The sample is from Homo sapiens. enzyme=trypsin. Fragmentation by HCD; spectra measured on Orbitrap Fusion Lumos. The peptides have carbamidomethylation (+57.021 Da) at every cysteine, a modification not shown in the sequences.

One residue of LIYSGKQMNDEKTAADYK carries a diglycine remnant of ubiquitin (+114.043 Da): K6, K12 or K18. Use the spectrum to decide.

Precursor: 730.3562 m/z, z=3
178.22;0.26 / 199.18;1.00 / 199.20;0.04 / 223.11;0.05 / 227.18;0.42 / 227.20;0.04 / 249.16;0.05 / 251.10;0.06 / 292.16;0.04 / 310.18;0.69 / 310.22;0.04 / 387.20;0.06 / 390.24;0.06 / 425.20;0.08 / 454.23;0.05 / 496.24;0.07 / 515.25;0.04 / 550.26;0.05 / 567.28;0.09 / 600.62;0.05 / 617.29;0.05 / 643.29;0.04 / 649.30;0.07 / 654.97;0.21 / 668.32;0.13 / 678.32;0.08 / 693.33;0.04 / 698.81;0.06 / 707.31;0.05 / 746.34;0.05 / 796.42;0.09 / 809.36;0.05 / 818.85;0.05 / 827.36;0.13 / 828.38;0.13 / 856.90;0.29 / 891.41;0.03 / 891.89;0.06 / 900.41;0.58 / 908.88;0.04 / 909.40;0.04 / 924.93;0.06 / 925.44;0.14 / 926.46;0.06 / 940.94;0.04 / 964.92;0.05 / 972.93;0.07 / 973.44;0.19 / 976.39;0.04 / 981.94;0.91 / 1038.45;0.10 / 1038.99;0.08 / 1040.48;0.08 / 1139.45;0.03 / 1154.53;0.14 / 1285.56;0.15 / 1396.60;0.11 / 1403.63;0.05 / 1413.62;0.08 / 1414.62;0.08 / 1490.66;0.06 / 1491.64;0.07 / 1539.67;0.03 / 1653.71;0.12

K6 bears the modification, and the peptide is LIYSGK[+114.0429]QMNDEKTAADYK. Supporting ion data: y7 at 796.42, y9 at 1040.48 and y11 at 1285.56. Fit: K6, not K12. y2 at 310.18, y6 at 668.32 and y11 at 1285.56: consistent with K6, not with K18.

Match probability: 0.99
Fragment matches: a2 (199.18), internal YS-28 (223.11), b2 (227.18), internal YS (251.10), y2-18 (292.16), y2 (310.18), internal SGK[+114.0429] (387.20), b3 (390.24), y3 (425.20), y8-18(2+) (454.23), y4 (496.24), internal SGK[+114.0429]Q (515.25), internal YSGK[+114.0429] (550.26), y5 (567.28), y11(2+) (643.29), y16(3+) (654.97), y6 (668.32), y12-17(2+) (698.81), y12(2+) (707.31), y7 (796.42), y13(2+) (828.38), y14(2+) (856.90), y15-18(2+) (891.41), y15-17(2+) (891.89), y15(2+) (900.41), y16-18(2+) (972.93), y16-17(2+) (973.44), y16(2+) (981.94), y9 (1040.48), y10 (1154.53), y11 (1285.56), y12-17 (1396.60), y12 (1413.62), y12 isotope (1414.62)